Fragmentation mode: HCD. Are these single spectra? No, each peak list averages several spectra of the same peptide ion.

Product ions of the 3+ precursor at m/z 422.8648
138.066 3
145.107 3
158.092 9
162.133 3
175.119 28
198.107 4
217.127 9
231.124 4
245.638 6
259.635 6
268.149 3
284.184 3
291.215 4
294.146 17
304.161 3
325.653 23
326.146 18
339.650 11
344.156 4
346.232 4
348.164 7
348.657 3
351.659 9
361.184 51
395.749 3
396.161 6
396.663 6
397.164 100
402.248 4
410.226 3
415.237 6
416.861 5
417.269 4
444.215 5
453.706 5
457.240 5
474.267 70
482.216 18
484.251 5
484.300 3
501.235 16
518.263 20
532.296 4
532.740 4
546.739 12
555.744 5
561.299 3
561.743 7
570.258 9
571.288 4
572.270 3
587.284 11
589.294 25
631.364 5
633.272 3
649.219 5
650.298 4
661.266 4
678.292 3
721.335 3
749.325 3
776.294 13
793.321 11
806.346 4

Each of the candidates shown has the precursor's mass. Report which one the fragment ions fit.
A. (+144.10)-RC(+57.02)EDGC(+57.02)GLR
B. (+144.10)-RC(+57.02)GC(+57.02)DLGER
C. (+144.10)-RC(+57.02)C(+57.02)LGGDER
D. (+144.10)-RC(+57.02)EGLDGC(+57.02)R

Answer: B ((+144.10)-RC(+57.02)GC(+57.02)DLGER). b and y ion matches: 4 for A, 17 for B, 6 for C and 4 for D.

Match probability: 99%
Interpreted peaks: 397.164 (b5++), 474.267 (y4), 361.184 (y3), 175.119 (y1), 589.294 (y5), 518.263 (b3), 482.216 (b7++), 501.235 (b3-NH3), 776.294 (b5-NH3), 546.739 (b8++), 339.650 (b4++), 793.321 (b5), 158.092 (y1-NH3), 259.635 (b3++), 453.706 (b6++), 444.215 (b2-NH3), 457.240 (y4-NH3), 416.861 (prec-H2O+++), 571.288 (y5-H2O), 344.156 (y3-NH3), 231.124 (b2++), 661.266 (b4-NH3), 650.298 (a4), 806.346 (y7), 749.325 (y6), 304.161 (y2), 145.107 (tag ion), 572.270 (y5-NH3), 678.292 (b4)